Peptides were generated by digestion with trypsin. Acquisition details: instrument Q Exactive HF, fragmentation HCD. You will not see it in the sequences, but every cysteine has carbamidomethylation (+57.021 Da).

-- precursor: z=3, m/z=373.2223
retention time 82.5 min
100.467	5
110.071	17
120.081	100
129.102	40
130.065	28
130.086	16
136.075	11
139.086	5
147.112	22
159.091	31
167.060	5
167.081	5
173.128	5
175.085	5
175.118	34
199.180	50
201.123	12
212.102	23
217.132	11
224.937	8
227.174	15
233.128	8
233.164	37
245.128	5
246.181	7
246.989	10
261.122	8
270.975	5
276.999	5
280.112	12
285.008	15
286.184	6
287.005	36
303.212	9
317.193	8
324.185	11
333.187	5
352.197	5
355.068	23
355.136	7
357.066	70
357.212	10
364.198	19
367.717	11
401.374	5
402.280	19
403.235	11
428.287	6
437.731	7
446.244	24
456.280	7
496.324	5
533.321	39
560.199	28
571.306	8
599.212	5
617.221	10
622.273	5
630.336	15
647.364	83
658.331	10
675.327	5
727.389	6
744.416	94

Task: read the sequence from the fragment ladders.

The precursor m/z of 373.2223 at charge 3+ translates to a neutral mass of 1116.645 Da.

y series (read from the C-terminus; start 19.018, water plus a proton):
y1 175.118: +156.100 = R
y2 303.212: +128.094 = K
y3 402.280: +99.068 = V
y4 533.321: +131.041 = M
y5 647.364: +114.043 = N
y6 744.416: +97.052 = P
Delta (MH+ - last y): 373.24 = a stretch of undetermined residues

Partial sequence: [373.24]PNMVKR.

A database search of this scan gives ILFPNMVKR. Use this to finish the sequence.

373.24: ILF, 373.237 by calculation
The whole peptide comes to 1116.648 Da, against 1116.645 measured.

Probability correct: 99%
Annotation: 120.08 (F immonium); 175.12 (y1); 199.18 (a2); 212.10 (internal PN); 217.13 (internal FP-CO); 227.17 (b2); 245.13 (internal FP); 286.18 (y2-NH3); 303.21 (y2); 324.19 (y5^2); 364.20 (y6-NH3^2); 402.28 (y3); 437.73 (y7-NH3^2); 446.24 (y7^2); 533.32 (y4); 630.34 (y5-NH3); 647.36 (y5); 727.39 (y6-NH3); 744.42 (y6)